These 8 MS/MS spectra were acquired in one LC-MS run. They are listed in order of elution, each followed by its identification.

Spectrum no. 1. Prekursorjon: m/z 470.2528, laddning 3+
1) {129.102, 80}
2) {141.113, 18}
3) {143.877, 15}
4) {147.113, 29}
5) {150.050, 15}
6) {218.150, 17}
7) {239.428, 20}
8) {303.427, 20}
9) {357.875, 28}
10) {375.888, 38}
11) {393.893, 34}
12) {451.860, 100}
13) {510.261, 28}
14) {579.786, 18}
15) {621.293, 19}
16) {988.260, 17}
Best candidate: KKLDGQTQYEAK
Confidence: 90%
Next best: none found
Explained peaks: y1 = 147.113, y2 = 218.150, y4 = 510.261, b2²⁺ = 129.102, y5-NH3 = 621.293

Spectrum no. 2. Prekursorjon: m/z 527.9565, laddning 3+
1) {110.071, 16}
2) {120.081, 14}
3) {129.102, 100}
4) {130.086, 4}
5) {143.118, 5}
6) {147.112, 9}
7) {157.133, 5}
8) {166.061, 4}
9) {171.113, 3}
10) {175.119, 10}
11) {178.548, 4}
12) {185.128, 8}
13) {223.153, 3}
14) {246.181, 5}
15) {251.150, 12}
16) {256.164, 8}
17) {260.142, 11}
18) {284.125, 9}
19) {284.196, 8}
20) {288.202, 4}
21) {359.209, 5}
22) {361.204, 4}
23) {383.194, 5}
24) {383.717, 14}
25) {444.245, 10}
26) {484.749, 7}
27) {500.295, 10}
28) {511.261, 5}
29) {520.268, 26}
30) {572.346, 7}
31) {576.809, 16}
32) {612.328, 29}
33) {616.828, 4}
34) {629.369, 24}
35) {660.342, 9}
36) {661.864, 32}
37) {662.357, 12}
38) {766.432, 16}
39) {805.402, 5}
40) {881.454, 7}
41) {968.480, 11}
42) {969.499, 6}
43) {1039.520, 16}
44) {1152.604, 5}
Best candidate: MKVAIASDHGGVQIR
Confidence: 99%
Next best: none found
Explained peaks: y1 = 175.119, y2 = 288.202, y5 = 572.346, y6 = 629.369, y7 = 766.432, y7²⁺ = 383.717, y8 = 881.454, y9 = 968.480, y9²⁺ = 484.749, y10 = 1039.520, y10²⁺ = 520.268, y11 = 1152.604, y11²⁺ = 576.809, y12²⁺ = 612.328, y13²⁺ = 661.864, b2 = 260.142, b3 = 359.209, y10-H2O²⁺ = 511.261, VA-CO internal = 143.118, AI-CO internal = 157.133, VA internal = 171.113, AI internal = 185.128, AIA internal = 256.164, VAI internal = 284.196, Imm-H = 110.071

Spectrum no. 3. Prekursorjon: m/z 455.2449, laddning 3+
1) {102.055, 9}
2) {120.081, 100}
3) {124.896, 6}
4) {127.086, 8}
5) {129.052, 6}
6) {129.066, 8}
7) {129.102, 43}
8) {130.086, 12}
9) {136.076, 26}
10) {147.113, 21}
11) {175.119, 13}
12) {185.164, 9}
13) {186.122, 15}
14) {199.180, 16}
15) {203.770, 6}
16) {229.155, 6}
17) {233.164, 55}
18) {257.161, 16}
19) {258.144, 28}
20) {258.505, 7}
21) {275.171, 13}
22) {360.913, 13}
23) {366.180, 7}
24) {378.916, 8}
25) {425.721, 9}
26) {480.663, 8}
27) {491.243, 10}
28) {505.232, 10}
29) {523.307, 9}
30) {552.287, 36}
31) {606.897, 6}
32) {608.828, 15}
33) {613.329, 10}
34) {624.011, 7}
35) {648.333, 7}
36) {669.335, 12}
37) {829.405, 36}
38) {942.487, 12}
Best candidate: FIIRVEDTDQK
Confidence: 99%
Next best: none found
Explained peaks: y1 = 147.113, y2 = 275.171, y4 = 491.243, y9²⁺ = 552.287, y10²⁺ = 608.828, y1-H2O = 129.102, y1-NH3 = 130.086, y2-NH3 = 258.144, b4-NH3²⁺ = 257.161, a2 = 233.164, Imm-E = 102.055, Imm-F = 120.081

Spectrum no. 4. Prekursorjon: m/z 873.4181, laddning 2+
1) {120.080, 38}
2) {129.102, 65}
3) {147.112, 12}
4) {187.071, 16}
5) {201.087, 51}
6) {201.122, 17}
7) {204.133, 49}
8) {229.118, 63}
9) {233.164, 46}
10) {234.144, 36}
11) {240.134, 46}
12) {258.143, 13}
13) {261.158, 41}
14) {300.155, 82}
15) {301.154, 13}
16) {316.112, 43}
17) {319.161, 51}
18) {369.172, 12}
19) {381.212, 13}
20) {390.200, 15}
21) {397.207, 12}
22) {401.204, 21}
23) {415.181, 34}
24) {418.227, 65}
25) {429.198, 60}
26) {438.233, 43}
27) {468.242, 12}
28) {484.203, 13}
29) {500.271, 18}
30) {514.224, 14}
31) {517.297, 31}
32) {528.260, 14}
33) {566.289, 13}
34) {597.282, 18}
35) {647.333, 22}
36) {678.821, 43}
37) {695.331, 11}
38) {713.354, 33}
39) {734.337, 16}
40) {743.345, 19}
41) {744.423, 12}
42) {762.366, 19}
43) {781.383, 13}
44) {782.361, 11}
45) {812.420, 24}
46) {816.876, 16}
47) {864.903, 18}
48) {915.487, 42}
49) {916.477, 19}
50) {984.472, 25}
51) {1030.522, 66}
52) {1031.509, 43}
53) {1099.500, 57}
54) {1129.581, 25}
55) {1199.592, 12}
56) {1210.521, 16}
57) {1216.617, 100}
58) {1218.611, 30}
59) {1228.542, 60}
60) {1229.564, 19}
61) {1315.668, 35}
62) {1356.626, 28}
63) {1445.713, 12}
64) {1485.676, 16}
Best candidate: LFEKEDGDVFQGFSK
Confidence: 90%
Next best: none found
Explained peaks: y1 = 147.112, y2 = 234.144, y3 = 381.212, y4 = 438.233, y5 = 566.289, y6 = 713.354, y7 = 812.420, y9 = 984.472, y10 = 1099.500, y11 = 1228.542, y12 = 1356.626, y12²⁺ = 678.821, y13 = 1485.676, y13²⁺ = 743.345, y14²⁺ = 816.876, b2 = 261.158, b3 = 390.200, b5 = 647.333, b6 = 762.366, y1-H2O = 129.102, y11-H2O = 1210.521, y13-H2O²⁺ = 734.337, a2 = 233.164, precursor-NH3²⁺ = 864.903, Imm-F = 120.080

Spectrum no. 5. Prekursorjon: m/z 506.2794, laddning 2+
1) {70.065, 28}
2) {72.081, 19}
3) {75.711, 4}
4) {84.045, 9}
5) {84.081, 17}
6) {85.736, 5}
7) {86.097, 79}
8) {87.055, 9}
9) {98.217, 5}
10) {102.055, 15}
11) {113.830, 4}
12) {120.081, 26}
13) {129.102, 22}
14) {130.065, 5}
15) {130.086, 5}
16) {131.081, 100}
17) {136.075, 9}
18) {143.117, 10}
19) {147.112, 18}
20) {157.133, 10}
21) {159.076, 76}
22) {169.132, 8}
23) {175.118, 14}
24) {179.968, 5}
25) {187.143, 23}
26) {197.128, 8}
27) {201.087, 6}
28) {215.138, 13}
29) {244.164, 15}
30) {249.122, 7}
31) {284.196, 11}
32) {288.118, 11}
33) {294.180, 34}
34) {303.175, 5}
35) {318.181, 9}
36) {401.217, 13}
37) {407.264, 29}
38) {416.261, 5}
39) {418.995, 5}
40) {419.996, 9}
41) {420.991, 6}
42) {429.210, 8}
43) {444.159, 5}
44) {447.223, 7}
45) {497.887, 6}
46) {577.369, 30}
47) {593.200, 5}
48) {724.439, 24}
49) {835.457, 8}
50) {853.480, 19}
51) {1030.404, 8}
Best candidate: SAEFGILFK
Confidence: 99%
Next best: none found
Explained peaks: y1 = 147.112, y2 = 294.180, y3 = 407.264, y5 = 577.369, y6 = 724.439, y7 = 853.480, b2 = 159.076, b3 = 288.118, y1-H2O = 129.102, y1-NH3 = 130.086, a2 = 131.081, AE internal = 201.087, GIL internal = 284.196, FGI internal = 318.181, EFGI internal = 447.223, Imm-E-H2O = 84.045, Imm-K-NH3 = 84.081, Imm-L/I = 86.097, Imm-E = 102.055, Imm-F = 120.081

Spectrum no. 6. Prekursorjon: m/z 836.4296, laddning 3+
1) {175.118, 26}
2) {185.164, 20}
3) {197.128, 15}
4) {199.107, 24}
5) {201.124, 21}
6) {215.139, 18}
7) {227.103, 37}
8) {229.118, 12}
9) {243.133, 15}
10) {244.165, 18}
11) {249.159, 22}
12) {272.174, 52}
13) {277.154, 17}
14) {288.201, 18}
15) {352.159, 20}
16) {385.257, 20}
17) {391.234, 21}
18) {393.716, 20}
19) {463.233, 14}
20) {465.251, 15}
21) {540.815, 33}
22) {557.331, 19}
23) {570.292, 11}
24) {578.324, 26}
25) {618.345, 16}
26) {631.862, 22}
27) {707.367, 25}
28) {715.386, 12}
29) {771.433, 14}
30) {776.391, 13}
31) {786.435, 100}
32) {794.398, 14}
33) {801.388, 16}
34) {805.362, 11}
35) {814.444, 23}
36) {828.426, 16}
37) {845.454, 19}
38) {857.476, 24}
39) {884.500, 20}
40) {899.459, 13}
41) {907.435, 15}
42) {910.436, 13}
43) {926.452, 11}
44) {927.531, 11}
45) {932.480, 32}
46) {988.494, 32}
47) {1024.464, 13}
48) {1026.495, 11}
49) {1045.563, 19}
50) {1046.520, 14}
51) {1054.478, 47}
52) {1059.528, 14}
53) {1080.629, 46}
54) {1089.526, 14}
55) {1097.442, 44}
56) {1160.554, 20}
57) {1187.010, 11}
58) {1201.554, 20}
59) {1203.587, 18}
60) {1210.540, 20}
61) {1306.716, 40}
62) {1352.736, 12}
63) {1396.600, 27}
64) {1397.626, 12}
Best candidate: DHVILESMEFPEPVIDVAIEPK
Confidence: 99%
Next best: none found
Explained peaks: y2 = 244.165, y5 = 557.331, y7 = 771.433, y8 = 884.500, y10 = 1080.629, y10²⁺ = 540.815, y12 = 1306.716, b3 = 352.159, b4 = 465.251, b5 = 578.324, b6 = 707.367, b7 = 794.398, b8²⁺ = 463.233, b9 = 1054.478, b10 = 1201.554, b16²⁺ = 926.452, b7-H2O = 776.391, b8-H2O = 907.435

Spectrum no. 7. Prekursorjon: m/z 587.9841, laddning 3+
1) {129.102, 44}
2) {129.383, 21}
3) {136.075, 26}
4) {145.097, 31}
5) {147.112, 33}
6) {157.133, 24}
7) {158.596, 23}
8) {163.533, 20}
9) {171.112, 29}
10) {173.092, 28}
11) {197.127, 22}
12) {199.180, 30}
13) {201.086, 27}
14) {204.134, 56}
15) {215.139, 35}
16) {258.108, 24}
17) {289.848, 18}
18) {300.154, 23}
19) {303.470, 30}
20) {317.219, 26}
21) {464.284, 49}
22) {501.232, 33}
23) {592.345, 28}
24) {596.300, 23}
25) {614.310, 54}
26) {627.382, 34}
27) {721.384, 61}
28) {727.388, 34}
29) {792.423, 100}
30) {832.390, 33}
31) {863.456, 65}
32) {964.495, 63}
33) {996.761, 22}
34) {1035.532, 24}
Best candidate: IGGSIGEIATAAEQFLGK
Confidence: 99%
Next best: none found
Explained peaks: y1 = 147.112, y2 = 204.134, y3 = 317.219, y4 = 464.284, y5 = 592.345, y6 = 721.384, y7 = 792.423, y8 = 863.456, y9 = 964.495, y10 = 1035.532, b2 = 171.112, b7 = 614.310, b8 = 727.388, y1-H2O = 129.102, b7-H2O = 596.300, AT-CO internal = 145.097, AT internal = 173.092, AE internal = 201.086, EQ internal = 258.108, IGE internal = 300.154

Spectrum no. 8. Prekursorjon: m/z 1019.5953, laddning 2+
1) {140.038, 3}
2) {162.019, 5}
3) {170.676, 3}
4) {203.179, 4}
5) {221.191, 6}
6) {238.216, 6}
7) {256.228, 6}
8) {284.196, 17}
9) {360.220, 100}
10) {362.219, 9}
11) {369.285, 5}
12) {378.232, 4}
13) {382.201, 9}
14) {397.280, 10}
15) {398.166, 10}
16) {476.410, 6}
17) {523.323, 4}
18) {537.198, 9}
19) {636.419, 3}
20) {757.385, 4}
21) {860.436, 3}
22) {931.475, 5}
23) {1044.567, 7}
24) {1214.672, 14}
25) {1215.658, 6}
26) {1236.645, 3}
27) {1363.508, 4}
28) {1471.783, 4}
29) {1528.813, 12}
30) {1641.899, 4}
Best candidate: IGLILGSGLGILADEIEGAVK
Confidence: 90%
Next best: none found
Explained peaks: y8 = 860.436, y9 = 931.475, y10 = 1044.567, y12 = 1214.672, y15 = 1471.783, y16 = 1528.813, y17 = 1641.899, b3 = 284.196, b4 = 397.280, b7-H2O = 636.419, a4 = 369.285

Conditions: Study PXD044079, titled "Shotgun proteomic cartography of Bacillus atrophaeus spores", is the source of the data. Species of origin: Bacillus atrophaeus ATCC 9372. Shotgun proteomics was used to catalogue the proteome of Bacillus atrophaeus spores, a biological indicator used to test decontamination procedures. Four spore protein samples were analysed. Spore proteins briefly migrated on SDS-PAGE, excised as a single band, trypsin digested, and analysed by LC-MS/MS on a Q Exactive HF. Experimental condition: strain: ATCC 9372; material: spores; extract: SDS-PAGE single band, trypsin digest. Protein cleavage by trypsin. These spectra were measured on Q Exactive HF.